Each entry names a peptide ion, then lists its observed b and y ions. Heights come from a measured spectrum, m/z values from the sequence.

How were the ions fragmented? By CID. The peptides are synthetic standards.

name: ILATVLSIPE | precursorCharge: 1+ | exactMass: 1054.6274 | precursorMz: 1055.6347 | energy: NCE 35
质荷比	相对强度	归属
358.197	219	y3
399.260	62	b4
445.229	188	y4
498.329	406	b5
558.313	219	y5
611.413	438	b6
657.382	219	y6
698.445	1000	b7
758.429	188	y7
811.529	281	b8
829.467	156	y8
908.582	62	b9
942.551	375	y9

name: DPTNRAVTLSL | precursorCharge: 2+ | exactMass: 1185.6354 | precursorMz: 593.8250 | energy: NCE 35
质荷比	相对强度	归属
219.134	300	y2
314.135	30	b3
332.218	70	y3
428.178	60	b4
433.266	370	y4
484.762	480	b9++
487.785	30	y9++
528.278	1000	b10++
532.334	50	y5
536.311	70	y10++
584.279	70	b5
655.316	60	b6
754.384	900	b7
759.472	20	y7
855.432	240	b8
873.515	30	y8
968.516	650	b9
974.563	20	y9
1055.548	30	b10

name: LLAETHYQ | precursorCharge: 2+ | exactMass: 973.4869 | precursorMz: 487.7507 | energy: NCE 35
质荷比	相对强度	归属
227.175	280	b2
298.213	40	b3
310.140	30	y2
374.667	40	y6++
414.716	10	b7++
427.255	40	b4
431.209	90	y7++
447.199	30	y3
548.246	90	y4
665.362	20	b6
677.289	110	y5
748.326	1000	y6
828.425	30	b7
861.410	40	y7

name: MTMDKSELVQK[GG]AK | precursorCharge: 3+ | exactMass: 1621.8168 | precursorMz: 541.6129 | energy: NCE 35
质荷比	相对强度	归属
218.150	50	y2
230.648	20	y3++
233.095	110	b2
294.677	40	y4++
344.211	90	y5++
400.753	30	y6++
412.170	20	b7++
460.288	230	y3
465.274	10	y7++
468.712	140	b8++
479.163	50	b4
508.790	90	y8++
518.246	110	b9++
572.838	40	y9++
582.275	60	b10++
588.346	530	y4
607.258	20	b5
630.351	130	y10++
687.415	200	y5
694.290	20	b6
695.872	820	y11++
703.344	110	b11++
738.863	70	b12++
746.395	1000	y12++
800.499	20	y6
823.332	50	b7
936.417	200	b8
1035.485	60	b9

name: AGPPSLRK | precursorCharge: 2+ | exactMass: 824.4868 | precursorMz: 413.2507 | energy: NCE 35
质荷比	相对强度	归属
129.066	20	b2
147.113	10	y1
226.119	20	b3
300.695	20	y5++
340.198	60	b7++
349.221	1000	y6++
377.732	150	y7++
503.330	30	y4
600.383	170	y5
679.389	20	b7
697.436	40	y6

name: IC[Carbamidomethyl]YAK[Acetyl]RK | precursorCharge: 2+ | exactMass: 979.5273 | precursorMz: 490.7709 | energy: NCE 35
质荷比	相对强度	归属
147.113	10	y1
274.122	230	b2
303.214	50	y2
354.214	110	y5++
417.718	60	b6++
434.229	980	y6++
437.185	70	b3
473.319	200	y3
508.222	20	b4
544.357	250	y4
707.420	1000	y5
834.429	90	b6
867.451	60	y6

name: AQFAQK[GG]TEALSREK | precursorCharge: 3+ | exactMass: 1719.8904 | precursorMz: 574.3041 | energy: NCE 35
质荷比	相对强度	归属
200.103	50	b2
347.171	20	b3
467.254	20	y8++
519.289	20	y4
545.270	80	b9++
546.267	20	b5
588.323	20	y9++
652.352	30	y10++
687.870	120	y11++
703.410	20	y6
761.405	1000	y12++
787.900	20	b13++
788.405	10	b6
832.452	20	y7

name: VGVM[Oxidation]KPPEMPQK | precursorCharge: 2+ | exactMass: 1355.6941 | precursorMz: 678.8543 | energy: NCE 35
质荷比	相对强度	归属
256.166	40	b3
363.204	20	b7++
372.224	140	y3
403.201	180	b4
477.758	10	y8++
493.246	10	b9++
503.265	230	y4
531.296	170	b5
551.275	110	y9++
600.809	120	y10++
605.802	50	b11++
628.349	30	b6
629.320	110	y11++
632.307	10	y5
729.360	50	y6
826.413	1000	y7
854.444	180	b8
954.508	120	y8
985.485	220	b9
1082.537	10	b10
1101.543	20	y9
1210.596	40	b11

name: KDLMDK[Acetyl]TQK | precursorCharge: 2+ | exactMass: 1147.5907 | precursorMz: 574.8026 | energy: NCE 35
质荷比	相对强度	归属
244.129	100	b2
275.171	30	y2
357.213	70	b3
376.219	90	y3
488.254	80	b4
501.750	10	b8++
546.325	640	y4
603.281	410	b5
661.352	330	y5
773.386	90	b6
792.392	310	y6
874.434	100	b7
905.476	460	y7
1002.492	230	b8
1020.503	1000	y8

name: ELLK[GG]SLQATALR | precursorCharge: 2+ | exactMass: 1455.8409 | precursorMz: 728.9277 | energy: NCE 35
质荷比	相对强度	归属
243.134	90	b2
288.203	100	y2
330.195	30	y6++
356.218	100	b3
359.240	200	y3
460.288	280	y4
463.769	10	b7++
499.287	10	b8++
531.325	360	y5
551.322	370	y9++
598.356	190	b4
607.864	630	y10++
641.872	50	b11++
659.383	390	y6
664.406	70	y11++
685.388	70	b5
772.468	300	y7
798.472	100	b6
859.500	1000	y8
926.531	100	b7
997.568	80	b8
1098.615	70	b9
1101.637	160	y9
1169.652	60	b10
1214.722	20	y10
1282.737	90	b11

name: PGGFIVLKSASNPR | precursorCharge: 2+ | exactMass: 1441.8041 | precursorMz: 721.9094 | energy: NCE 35
质荷比	相对强度	归属
272.172	60	y2
359.171	110	b4
380.209	10	y7++
386.215	50	y3
436.751	30	y8++
472.255	180	b5
473.247	150	y4
485.790	40	b10++
486.285	40	y9++
542.827	260	y10++
544.284	250	y5
571.324	230	b6
586.327	350	b12++
616.362	110	y11++
631.316	1000	y6
634.854	10	b13++
644.872	120	y12++
673.383	20	y13++
684.408	270	b7
759.411	730	y7
812.503	120	b8
872.495	770	y8
899.535	90	b9
970.572	60	b10
971.563	770	y9
1057.604	40	b11
1084.647	250	y10
1171.647	100	b12
1231.716	20	y11
1268.700	30	b13
1288.737	40	y12

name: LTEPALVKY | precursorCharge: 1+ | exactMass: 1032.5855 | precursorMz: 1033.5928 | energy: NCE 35
质荷比	相对强度	归属
310.176	60	y2
344.182	10	b3
409.245	70	y3
441.234	10	b4
512.271	80	b5
522.329	90	y4
593.366	410	y5
625.356	230	b6
690.419	1000	y6
724.424	680	b7
819.461	100	y7
852.519	290	b8
920.509	30	y8